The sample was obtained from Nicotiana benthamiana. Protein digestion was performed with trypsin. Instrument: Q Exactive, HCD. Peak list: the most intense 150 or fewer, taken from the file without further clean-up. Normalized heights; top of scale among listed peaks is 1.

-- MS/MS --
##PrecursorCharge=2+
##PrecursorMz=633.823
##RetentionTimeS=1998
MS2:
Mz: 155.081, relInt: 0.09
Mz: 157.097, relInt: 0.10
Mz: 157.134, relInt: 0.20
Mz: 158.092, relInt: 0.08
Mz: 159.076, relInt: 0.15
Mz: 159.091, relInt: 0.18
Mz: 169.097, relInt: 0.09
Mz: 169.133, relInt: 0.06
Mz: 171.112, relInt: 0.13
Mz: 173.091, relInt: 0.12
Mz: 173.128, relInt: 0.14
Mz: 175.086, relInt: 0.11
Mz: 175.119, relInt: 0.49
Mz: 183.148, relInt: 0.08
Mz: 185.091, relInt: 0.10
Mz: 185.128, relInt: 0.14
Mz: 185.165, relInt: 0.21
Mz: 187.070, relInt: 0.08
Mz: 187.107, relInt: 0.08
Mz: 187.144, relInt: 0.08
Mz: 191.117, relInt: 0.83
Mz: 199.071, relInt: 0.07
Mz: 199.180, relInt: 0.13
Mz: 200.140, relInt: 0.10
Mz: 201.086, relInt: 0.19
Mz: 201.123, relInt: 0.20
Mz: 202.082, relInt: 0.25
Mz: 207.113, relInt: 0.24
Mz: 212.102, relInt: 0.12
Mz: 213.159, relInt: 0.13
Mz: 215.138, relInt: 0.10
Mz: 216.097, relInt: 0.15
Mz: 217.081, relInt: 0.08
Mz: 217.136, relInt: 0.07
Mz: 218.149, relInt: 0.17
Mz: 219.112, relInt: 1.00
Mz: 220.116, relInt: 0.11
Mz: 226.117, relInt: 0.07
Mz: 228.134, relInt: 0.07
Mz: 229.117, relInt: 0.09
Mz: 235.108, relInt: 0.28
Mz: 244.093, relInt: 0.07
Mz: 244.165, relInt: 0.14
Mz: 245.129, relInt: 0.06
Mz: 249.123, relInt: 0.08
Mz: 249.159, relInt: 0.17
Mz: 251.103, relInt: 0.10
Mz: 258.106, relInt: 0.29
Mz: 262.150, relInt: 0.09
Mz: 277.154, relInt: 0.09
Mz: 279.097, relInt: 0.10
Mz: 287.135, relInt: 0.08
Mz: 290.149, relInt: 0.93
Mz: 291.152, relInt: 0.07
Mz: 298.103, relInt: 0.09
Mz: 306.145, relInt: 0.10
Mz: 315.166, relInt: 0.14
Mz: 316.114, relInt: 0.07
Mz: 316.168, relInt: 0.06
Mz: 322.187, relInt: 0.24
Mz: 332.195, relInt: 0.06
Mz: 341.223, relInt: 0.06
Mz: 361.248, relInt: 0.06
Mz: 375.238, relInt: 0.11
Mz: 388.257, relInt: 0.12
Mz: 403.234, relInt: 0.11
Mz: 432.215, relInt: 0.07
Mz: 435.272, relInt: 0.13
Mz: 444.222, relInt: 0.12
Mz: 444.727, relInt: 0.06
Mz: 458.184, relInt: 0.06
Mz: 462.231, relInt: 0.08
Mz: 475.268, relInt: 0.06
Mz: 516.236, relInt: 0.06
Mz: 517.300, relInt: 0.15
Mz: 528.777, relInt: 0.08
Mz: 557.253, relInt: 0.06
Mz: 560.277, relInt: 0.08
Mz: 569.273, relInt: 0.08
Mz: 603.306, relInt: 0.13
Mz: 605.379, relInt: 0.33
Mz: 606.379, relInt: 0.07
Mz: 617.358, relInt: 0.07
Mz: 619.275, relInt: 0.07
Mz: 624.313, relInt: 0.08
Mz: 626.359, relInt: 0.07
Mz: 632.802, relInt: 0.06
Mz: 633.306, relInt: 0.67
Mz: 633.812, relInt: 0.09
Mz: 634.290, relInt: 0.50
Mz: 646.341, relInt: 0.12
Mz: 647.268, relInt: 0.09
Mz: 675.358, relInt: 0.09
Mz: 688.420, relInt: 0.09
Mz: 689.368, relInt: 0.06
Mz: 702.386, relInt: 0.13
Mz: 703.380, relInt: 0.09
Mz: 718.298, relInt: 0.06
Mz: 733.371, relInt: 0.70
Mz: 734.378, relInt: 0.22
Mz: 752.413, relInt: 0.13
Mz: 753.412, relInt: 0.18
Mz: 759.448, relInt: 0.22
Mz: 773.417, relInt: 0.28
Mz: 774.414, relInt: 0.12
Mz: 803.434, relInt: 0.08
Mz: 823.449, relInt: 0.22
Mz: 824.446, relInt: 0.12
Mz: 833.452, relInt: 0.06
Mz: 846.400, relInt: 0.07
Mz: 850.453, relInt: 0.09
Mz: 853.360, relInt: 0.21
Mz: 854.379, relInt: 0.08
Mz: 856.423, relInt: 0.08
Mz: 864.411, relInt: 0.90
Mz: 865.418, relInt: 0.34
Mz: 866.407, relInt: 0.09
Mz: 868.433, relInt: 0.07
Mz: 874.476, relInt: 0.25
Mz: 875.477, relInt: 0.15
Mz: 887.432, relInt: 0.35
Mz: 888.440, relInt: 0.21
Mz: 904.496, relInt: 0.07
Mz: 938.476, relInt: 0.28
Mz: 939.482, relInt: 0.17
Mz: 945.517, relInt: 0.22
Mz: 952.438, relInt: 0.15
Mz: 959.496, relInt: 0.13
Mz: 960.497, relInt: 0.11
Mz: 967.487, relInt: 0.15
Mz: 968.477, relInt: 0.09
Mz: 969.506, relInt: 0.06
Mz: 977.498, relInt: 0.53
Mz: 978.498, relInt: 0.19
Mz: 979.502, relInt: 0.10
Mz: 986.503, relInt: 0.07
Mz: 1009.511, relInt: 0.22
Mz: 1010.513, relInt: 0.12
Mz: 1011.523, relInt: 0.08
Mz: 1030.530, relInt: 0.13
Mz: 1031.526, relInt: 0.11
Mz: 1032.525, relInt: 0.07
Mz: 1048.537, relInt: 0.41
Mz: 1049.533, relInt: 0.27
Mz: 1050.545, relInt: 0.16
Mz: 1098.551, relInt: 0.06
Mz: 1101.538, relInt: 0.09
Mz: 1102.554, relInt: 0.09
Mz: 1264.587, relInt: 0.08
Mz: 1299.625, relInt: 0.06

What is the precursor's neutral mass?
Mass (neutral) 1265.631 Da, computed as (m/z − 1.00728) × 2.

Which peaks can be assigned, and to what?
y2 +AK 218.149
y4 +GI 388.257
y5 +E 517.300
y6 +E 646.341
y7 +S 733.371
y8 +M 864.411
y9 +L 977.498
y10 +A 1048.537
b2 +AF 219.112
b3 +A 290.149
b4 +L 403.234
y2-H2O 200.140
y2-NH3 201.123
y6-NH3^2 315.166
y8-H2O 846.400
y9-H2O 959.496
y10-H2O 1030.530
b6-H2O 603.306
a2 191.117
a4 375.238
internal EEG-H2O 298.103
internal EEG 316.114
internal ALM 316.168
internal FAL 332.195
b2 iso1 220.116
b3 iso1 291.152
y7 iso1 734.378
y8 iso1 865.418
y9-H2O iso1 960.497
y9 iso1 978.498
y9 iso2 979.502
y10-H2O iso1 1031.526
y10-H2O iso2 1032.525
y10 iso1 1049.533
y10 iso2 1050.545

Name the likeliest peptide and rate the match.
AFALMSEEGIAK
Estimated confidence: very high

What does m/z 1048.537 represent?
At m/z 1048.537 the ion is y10, which denotes the last 10 residues (ALMSEEGIAK), charge 1+.

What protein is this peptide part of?
Alanine--tRNA ligase (LOC104247873, A0A1U7YU38, Nicotiana sylvestris), residues 802 to 813; it is shared, with other genes numbering 2.

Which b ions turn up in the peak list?
b2, b3 and b4.

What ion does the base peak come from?
Peak m/z 219.112 -> b2: the first 2 residues (AF), charge 1+.